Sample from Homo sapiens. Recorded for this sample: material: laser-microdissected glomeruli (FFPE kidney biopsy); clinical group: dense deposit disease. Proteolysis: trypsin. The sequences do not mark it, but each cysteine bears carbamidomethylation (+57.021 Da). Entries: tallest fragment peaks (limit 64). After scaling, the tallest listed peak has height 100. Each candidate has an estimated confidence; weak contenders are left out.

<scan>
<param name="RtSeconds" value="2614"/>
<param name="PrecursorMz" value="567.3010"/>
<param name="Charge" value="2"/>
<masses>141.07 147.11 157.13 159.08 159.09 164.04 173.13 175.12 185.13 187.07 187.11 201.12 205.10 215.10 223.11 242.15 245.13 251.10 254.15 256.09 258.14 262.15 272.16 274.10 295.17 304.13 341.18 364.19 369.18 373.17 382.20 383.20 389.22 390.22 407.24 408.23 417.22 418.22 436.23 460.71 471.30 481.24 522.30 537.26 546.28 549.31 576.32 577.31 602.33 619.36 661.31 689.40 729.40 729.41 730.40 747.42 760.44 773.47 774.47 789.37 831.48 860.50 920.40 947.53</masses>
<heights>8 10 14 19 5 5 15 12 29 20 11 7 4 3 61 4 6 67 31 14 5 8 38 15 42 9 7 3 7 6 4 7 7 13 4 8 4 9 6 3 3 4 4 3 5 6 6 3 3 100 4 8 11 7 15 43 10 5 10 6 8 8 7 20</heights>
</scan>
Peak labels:
175.12  y1 +R
262.15  y2 +S
522.30  y4 +FI
619.36  y5 +P
747.42  y6 +Q
860.50  y7 +I
947.53  y8 +S
187.07  b2 +GQ[+0.9840]
274.10  b3 +S
245.13  y2-NH3
602.33  y5-NH3
729.41  y6-H2O
730.40  y6-NH3
256.09  b3-H2O
369.18  b4-H2O
159.08  a2
Top candidate: GQ[+0.9840]SIQPFISR
Est. probability: 99%
Other candidates: none close
Mods: deamidation on Q2 | Calculated monoisotopic mass: 1132.5877 Da | Precursor error: -0.2 ppm | Bond coverage: 7 of 9 | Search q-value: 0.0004 | Neutral mass: 1132.587 Da | Residues the ladder does not order: G1-Q2, F7-I8